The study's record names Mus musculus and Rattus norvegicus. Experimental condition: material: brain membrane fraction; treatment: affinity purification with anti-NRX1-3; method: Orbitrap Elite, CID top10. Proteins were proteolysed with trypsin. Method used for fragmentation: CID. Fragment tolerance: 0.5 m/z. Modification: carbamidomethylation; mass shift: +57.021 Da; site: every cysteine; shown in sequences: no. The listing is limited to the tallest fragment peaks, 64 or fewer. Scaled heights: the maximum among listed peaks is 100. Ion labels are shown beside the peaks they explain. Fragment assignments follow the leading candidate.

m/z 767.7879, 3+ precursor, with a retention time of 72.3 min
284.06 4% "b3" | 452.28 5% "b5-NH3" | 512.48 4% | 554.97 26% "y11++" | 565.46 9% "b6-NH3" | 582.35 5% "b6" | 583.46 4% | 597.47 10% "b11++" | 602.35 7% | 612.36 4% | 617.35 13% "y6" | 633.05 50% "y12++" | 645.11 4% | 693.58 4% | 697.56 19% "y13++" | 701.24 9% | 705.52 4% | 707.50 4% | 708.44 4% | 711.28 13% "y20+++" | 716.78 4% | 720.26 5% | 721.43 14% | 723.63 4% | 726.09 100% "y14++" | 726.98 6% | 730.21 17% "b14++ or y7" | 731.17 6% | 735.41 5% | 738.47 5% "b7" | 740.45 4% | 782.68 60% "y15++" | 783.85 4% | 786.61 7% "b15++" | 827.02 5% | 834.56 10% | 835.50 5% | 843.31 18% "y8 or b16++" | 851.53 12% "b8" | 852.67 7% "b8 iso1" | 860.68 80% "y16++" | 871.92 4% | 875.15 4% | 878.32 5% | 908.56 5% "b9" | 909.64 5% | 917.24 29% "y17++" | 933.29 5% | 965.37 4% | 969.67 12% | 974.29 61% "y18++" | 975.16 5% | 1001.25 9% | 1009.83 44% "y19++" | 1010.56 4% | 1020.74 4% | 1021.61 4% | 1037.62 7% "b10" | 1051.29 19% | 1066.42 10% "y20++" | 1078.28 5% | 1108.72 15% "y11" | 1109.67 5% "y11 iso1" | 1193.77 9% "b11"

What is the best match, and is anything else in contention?
GLLANLK(fo)LGERPPALLGSQGLR
Match confidence: 0.90

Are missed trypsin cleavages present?
The peptide contains none.

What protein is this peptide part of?
Neurexin-2 (Nrxn2, E9Q7X7, Mus musculus), residues 177 to 198; number of other genes with the same peptide: 3.